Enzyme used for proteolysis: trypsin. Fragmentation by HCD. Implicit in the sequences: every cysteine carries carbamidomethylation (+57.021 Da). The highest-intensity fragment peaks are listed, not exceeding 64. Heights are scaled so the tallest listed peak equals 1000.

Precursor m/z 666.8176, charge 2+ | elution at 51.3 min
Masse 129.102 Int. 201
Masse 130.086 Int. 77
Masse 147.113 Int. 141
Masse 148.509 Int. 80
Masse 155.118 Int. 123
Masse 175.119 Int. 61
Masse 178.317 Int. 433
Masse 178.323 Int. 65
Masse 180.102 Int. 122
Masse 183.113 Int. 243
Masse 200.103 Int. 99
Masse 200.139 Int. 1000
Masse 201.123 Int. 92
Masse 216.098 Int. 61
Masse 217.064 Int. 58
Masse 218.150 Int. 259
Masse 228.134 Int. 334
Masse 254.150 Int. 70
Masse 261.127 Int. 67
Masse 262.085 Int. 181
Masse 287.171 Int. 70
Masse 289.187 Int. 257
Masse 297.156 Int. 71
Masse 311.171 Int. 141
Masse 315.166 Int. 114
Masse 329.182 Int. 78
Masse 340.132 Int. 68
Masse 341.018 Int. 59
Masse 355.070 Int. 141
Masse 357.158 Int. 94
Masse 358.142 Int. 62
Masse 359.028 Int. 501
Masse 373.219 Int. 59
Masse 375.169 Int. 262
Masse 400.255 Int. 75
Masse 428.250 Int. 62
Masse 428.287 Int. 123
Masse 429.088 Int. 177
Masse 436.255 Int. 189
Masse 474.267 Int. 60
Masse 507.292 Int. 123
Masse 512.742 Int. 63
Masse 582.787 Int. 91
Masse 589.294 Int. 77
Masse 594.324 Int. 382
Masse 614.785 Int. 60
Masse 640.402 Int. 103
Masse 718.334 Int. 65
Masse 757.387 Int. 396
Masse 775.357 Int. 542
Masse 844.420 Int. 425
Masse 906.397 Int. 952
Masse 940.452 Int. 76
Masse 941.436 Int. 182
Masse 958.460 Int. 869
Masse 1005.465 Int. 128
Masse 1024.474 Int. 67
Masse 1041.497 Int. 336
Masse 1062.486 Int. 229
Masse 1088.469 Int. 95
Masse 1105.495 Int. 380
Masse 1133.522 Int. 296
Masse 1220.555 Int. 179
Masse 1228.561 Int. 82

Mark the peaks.
y1+ = 147.11 | y2+ = 218.15 | y3+ = 289.19 | y4+ = 436.26 | y5+ = 507.29 | y6+ = 594.32 | y7+ = 757.39 | y8+ = 844.42 | y9+ = 958.46 | y10+ = 1105.50 | b2+ = 228.13 | b3+ = 375.17 | y1-H2O+ = 129.10 | y1-NH3+ = 130.09 | y2-NH3+ = 201.12 | y9-H2O+ = 940.45 | y9-NH3+ = 941.44 | y10-CH4SO+ = 1041.50 | y10-NH3+ = 1088.47 | b3-CH4SO+ = 311.17 | b3-H2O+ = 357.16 | b3-NH3+ = 358.14 | a2+ = 200.14 | internal LM(ox) = 261.13 | internal M(ox)N = 262.09

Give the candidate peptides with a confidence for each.
NLM(ox)NSYSAFAAK (confidence 99%)

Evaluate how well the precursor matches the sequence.
m/z calculated: 666.8163. Resulting error: +2.0 ppm.